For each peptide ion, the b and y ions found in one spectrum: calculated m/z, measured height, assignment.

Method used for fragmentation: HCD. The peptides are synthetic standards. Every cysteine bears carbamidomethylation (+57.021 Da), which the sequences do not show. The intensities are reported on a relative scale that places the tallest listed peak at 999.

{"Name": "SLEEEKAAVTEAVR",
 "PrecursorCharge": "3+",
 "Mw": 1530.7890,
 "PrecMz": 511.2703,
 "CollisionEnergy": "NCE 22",
 "masses": [957.489,858.420,816.457,787.383,745.420,722.886,716.346,674.383,666.344,601.822,594.293,588.251,575.315,537.301,529.772,479.248,474.267,472.780,459.209,429.714,394.195,373.214,345.224,337.695,330.166,288.161,274.187,201.123,175.119],
 "heights": [62,129,22,30,18,19,6,53,999,148,13,15,231,52,23,28,100,18,4,40,13,4,64,29,28,89,18,192,15],
 "label": ["b9","b8","y8","b7","y7","y13(2+)","b6","y6","y12(2+)","y11(2+)","b11(2+)","b5","y5","y10(2+)","b10(2+)","b9(2+)","y4","y9(2+)","b4","b8(2+)","b7(2+)","y7(2+)","y3","y6(2+)","b3","y5(2+)","y2","b2","y1"]}

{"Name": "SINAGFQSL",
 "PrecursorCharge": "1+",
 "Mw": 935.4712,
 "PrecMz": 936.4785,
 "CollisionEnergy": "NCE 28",
 "masses": [805.384,736.362,718.352,622.320,590.293,551.282,494.261,443.225,386.203,347.193,315.166,219.134,201.123,132.102],
 "heights": [363,493,556,388,735,189,312,628,635,787,999,67,235,128],
 "label": ["b8","y7","b7","y6","b6","y5","y4","b5","b4","y3","b3","y2","b2","y1"]}

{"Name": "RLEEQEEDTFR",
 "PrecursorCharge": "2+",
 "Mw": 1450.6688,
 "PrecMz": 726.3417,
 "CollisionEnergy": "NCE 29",
 "masses": [1295.575,1277.564,1182.491,1130.496,1053.448,1029.448,924.406,914.421,796.347,785.379,667.305,656.336,565.752,538.262,528.278,515.228,423.235,399.235,322.187,270.192,175.119],
 "heights": [144,103,67,114,118,805,105,139,31,148,131,75,38,139,152,13,999,140,58,43,343],
 "label": ["y10","b10","y9","b9","y8","b8","y7","b7","y6","b6","y5","b5","b9(2+)","y4","b4","b8(2+)","y3","b3","y2","b2","y1"]}

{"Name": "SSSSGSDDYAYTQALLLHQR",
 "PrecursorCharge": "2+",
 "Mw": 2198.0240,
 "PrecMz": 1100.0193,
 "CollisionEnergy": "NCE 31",
 "masses": [1850.903,1591.823,1476.796,1313.732,1242.695,1079.632,1056.503,978.584,957.343,850.526,779.489,666.405,553.320,440.236,303.178,175.119,175.071],
 "heights": [90,115,230,604,887,999,112,366,134,549,332,579,586,881,356,333,100],
 "label": ["y16","y13","y12","y11","y10","y9","y19(2+)","y8","b10","y7","y6","y5","y4","y3","y2","y1","b2"]}

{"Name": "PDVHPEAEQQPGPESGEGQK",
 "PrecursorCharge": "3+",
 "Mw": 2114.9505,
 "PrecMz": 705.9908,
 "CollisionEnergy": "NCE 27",
 "masses": [1285.581,1131.506,1113.517,1003.448,985.458,921.400,892.890,888.406,875.389,834.379,831.384,746.347,734.332,675.310,643.294,621.291,614.783,605.289,566.257,557.262,546.267,518.257,502.228,493.233,461.235,449.214,444.707,438.198,416.196,373.677,338.158,332.193,312.155,275.171,213.087,147.113],
 "heights": [14,231,19,166,661,3,3,129,123,20,159,46,19,34,25,5,16,72,295,49,8,36,288,999,8,175,23,62,151,16,9,35,16,4,20,21],
 "label": ["b12","b10","y11","b9","y10","b18(2+)","b17(2+)","y9","b8","y16(2+)","y8","b7","y7","b6","b12(2+)","y12(2+)","b11(2+)","y6","b10(2+)","y11(2+)","b5","y5","b9(2+)","y10(2+)","y4","b4","y9(2+)","b8(2+)","y8(2+)","b7(2+)","b6(2+)","y3","b3","y2","b2","y1"]}

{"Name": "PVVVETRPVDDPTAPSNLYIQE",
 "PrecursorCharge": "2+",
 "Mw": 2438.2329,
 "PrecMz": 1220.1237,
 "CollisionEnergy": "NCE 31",
 "masses": [1476.769,1405.732,1207.632,1092.605,1034.515,977.578,963.478,944.494,887.952,781.457,738.888,552.266,524.308,395.265,389.203,296.197,276.119,197.128],
 "heights": [740,199,999,326,64,191,682,352,137,650,71,193,146,199,330,678,790,583],
 "label": ["b14","b13","b11","b10","y9","b9","y8","b18(2+)","b17(2+)","b7","b14(2+)","y4","b5","b4","y3","b3","y2","b2"]}

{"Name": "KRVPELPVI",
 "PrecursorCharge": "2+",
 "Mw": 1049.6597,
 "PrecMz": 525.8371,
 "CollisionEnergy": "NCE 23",
 "masses": [922.572,919.572,820.504,766.471,723.451,667.403,610.367,481.325,460.290,441.307,410.756,384.272,362.229,328.223,285.203,231.170,132.102],
 "heights": [6,71,7,7,403,11,39,6,999,27,275,14,23,283,7,10,42],
 "label": ["y8","b8","b7","y7","b6","y6","b5","b4","b8(2+)","y4","b7(2+)","b3","b6(2+)","y3","b2","y2","y1"]}

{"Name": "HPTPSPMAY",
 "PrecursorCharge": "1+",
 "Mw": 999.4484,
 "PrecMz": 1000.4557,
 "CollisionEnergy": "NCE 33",
 "masses": [863.397,819.382,766.344,748.345,665.296,568.244,520.251,481.212,384.159,336.167,253.118,235.119],
 "heights": [187,81,336,438,579,110,130,999,84,248,68,933],
 "label": ["y8","b8","y7","b7","y6","y5","b5","y4","y3","b3","y2","b2"]}